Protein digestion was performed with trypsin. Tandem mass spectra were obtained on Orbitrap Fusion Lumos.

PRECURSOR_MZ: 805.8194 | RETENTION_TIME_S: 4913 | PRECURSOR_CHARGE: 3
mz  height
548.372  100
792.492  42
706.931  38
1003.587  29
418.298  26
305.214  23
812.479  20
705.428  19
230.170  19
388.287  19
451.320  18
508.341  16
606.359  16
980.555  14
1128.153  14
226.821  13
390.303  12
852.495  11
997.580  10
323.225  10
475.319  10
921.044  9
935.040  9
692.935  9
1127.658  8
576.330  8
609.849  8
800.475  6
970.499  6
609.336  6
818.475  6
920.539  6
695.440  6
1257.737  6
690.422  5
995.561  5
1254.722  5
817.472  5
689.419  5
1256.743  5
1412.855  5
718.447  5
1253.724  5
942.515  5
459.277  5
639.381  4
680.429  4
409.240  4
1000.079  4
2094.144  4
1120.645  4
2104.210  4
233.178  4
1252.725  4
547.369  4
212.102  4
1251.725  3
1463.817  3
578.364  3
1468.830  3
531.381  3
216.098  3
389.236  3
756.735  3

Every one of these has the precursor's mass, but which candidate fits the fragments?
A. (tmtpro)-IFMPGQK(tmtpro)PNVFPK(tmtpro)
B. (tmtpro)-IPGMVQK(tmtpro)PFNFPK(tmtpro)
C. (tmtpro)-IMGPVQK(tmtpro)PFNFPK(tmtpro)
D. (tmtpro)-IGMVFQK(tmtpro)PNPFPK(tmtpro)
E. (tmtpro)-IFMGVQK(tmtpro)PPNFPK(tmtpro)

(D)
b and y ion matches: 4 for A, 4 for B, 5 for C, 15 for D and 10 for E.

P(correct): 99%
Annotation:
451.320 → y1 +K(tmtpro)
548.372 → y2 +P
695.440 → y3 +F
792.492 → y4 +P
1003.587 → y6 +PN
718.447 → y7^2+ +K(tmtpro)
418.298 → b1 +(tmtpro)-I
475.319 → b2 +G
606.359 → b3 +M
705.428 → b4 +V
852.495 → b5 +F
980.555 → b6 +Q
1412.855 → b7 +K(tmtpro)
706.931 → b7^2+
812.479 → b9^2+ +PN
390.303 → a1
578.364 → a3
212.102 → int. PN
305.214 → intact tag
Another precursor seems to contribute: (tmtpro)-EAAIQVSNVAIFNAATGK(tmtpro), 3+, precursor 804.80. Ions: y2 508.341, b3 576.330, y4 680.429, b4 689.419, b5 817.472